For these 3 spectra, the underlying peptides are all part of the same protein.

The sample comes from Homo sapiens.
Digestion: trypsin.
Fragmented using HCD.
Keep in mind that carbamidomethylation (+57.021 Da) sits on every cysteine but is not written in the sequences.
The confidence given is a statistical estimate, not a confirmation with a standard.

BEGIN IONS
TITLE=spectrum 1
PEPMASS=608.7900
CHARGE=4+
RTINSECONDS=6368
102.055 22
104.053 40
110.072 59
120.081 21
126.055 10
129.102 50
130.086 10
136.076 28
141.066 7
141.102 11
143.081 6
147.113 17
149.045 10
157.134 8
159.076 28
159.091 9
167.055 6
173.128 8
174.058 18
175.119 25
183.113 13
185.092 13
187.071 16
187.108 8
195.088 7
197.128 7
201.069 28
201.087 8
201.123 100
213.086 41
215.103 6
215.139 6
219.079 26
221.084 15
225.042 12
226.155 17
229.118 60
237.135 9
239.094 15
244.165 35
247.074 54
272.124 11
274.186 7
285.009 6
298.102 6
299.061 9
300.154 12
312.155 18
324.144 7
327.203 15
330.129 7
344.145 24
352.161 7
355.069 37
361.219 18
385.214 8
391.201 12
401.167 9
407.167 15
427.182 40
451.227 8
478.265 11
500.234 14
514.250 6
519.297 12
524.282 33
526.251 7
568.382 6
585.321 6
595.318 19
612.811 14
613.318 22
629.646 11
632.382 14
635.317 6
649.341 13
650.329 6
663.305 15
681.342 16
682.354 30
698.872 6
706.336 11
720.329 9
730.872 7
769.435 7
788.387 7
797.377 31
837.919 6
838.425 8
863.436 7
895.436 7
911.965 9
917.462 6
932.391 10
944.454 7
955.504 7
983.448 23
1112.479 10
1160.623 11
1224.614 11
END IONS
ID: MDIDAPDVDVHGPDWHLKM[Oxidation]PK
Chance of being right: 99%
Lower-ranked matches: n/a
Fragment ions: 104.053 (M immonium), 110.072 (H immonium), 129.102 (y1-18), 130.086 (y1-17), 147.113 (y1), 159.091 (W immonium), 219.079 (a2), 226.155 (y2-18), 244.165 (y2), 247.074 (b2), 300.154 (internal IDA), 312.155 (internal PDV), 327.203 (y3-64), 330.129 (internal DVD), 344.145 (internal DID), 352.161 (internal DVH), 391.201 (y3), 407.167 (internal HGPD), 427.182 (internal PDVD), 451.227 (internal VDVH), 478.265 (y7^2), 519.297 (y4), 526.251 (internal PDVDV), 568.382 (y5-64), 612.811 (y10^2), 629.646 (y16^3), 632.382 (y5), 649.341 (y11-64^2), 663.305 (internal PDVDVH), 681.342 (y11^2), 698.872 (y12-64^2), 730.872 (y12^2), 769.435 (y6), 788.387 (y13^2), 837.919 (y14^2), 838.425 (y14^2+i), 863.436 (y15-64^2), 895.436 (y15^2), 955.504 (y7), 1160.623 (y10-64), 1224.614 (y10)

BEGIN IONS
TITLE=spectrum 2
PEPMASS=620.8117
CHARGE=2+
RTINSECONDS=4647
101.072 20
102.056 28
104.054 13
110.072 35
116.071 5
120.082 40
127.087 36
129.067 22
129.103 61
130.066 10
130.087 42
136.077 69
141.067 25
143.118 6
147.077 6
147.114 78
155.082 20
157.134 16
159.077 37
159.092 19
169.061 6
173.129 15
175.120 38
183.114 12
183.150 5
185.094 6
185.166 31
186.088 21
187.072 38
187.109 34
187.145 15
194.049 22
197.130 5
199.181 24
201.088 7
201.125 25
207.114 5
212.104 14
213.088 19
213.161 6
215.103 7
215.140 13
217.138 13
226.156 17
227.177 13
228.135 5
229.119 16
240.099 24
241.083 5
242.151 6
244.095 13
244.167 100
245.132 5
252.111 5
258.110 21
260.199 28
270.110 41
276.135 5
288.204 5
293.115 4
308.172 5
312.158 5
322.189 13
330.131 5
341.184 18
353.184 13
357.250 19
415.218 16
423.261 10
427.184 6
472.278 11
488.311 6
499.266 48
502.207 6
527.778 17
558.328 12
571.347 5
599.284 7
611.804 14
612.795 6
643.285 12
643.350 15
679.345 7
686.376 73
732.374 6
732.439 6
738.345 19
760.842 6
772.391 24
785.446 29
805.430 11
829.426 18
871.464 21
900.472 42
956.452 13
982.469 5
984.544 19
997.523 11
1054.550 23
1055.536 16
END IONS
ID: GEGPDVDVN[Deamidated]LPK
Chance of being right: 99%
Lower-ranked matches: n/a
Fragment ions: 102.056 (E immonium), 129.103 (y1-18), 130.087 (y1-17), 147.114 (y1), 159.077 (a2), 169.061 (b2-18), 187.072 (b2), 226.156 (y2-18), 244.095 (b3), 244.167 (y2), 270.110 (internal GPD), 312.158 (internal PDV), 330.131 (internal DVD), 357.250 (y3), 427.184 (internal PDVD), 472.278 (y4), 499.266 (y9^2), 527.778 (y10^2), 571.347 (y5), 611.804 (parent-18^2), 686.376 (y6), 785.446 (y7), 900.472 (y8), 997.523 (y9), 1054.550 (y10)

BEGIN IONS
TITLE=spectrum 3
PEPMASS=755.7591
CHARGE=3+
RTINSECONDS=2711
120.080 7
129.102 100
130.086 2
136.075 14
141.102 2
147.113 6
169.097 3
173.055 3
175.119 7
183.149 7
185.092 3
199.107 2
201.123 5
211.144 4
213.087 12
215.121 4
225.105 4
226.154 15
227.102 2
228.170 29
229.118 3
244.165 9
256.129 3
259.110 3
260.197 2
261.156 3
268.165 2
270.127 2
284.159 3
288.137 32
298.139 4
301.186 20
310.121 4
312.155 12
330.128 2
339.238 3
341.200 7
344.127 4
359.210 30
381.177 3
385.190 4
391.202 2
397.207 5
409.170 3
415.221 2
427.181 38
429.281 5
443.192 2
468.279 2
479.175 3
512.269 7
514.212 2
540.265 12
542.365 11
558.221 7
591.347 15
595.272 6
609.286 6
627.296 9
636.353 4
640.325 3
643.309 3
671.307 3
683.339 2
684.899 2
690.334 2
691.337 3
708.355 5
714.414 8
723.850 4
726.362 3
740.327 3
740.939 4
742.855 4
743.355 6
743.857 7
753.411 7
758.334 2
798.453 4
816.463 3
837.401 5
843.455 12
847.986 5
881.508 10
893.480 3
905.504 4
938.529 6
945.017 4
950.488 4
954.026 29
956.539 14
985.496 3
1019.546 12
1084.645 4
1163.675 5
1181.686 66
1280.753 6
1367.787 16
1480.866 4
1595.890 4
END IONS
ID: VKMPDVDISVPKIEGDLKGPK
Chance of being right: 99%
Lower-ranked matches: n/a
Fragment ions: 129.102 (y1-18), 130.086 (y1-17), 147.113 (y1), 173.055 (internal GD), 185.092 (internal PD-28), 201.123 (internal IS), 211.144 (b2-17), 213.087 (internal PD), 226.154 (y2-18), 228.170 (b2), 229.118 (internal DI), 244.165 (y2), 284.159 (y3-17), 301.186 (y3), 312.155 (internal PDV), 330.128 (internal DVD), 339.238 (internal PKI), 341.200 (b3-18), 344.127 (internal MPD), 359.210 (b3), 415.221 (internal VDIS), 427.181 (internal PDVD), 429.281 (y4), 443.192 (internal MPDV), 468.279 (internal PKIE), 540.265 (internal PDVDI), 542.365 (y5), 591.347 (y11^2), 627.296 (internal PDVDIS), 636.353 (y18^3), 640.325 (internal PKIEGD), 714.414 (y7), 740.939 (y14^2), 798.453 (y15^2), 843.455 (y8), 847.986 (y16^2), 905.504 (y17^2), 938.529 (y9-18), 945.017 (y18-18^2), 954.026 (y18^2), 956.539 (y9), 985.496 (b9), 1019.546 (y19^2), 1163.675 (y11-18), 1181.686 (y11), 1280.753 (y12), 1367.787 (y13), 1480.866 (y14), 1595.890 (y15)

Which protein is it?
Neuroblast differentiation-associated protein AHNAK (AHNAK, Q09666).